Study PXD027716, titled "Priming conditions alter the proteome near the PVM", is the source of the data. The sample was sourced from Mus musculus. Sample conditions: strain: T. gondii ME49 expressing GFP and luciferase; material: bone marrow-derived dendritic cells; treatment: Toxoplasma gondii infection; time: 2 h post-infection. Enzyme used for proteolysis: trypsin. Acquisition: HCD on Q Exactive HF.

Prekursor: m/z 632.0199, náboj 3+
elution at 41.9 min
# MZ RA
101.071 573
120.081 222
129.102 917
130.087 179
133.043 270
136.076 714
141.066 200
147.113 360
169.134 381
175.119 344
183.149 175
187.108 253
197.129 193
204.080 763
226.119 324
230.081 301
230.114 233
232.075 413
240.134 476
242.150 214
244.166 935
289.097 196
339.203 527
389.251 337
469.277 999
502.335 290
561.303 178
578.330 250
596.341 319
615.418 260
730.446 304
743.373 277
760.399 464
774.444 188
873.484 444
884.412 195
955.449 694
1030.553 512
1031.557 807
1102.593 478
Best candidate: EKPLQPVTQLQYPQPK
Estimated probability: 90%
Formula: C87H140N22O25 | Theoretical neutral mass: 1893.0360 Da | Mass error: +1.0 ppm | Matched intensity: 49% | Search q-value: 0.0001 | Measured neutral mass: 1893.038 Da | Order not shown by the fragments: E1-Q5, P6-V7, T8-Q9, Q11-Y12, P13-Q14
Annotation:
  101.071 imm(Q)
  129.102 y1-H2O
  130.087 y1-NH3
  136.076 imm(Y)
  147.113 y1
  240.134 b2-H2O
  244.166 y2
  339.203 int PLQ
  469.277 y4
  578.330 b5-H2O
  596.341 b5
  743.373 y6-NH3
  760.399 y6
  873.484 y7
  1102.593 y9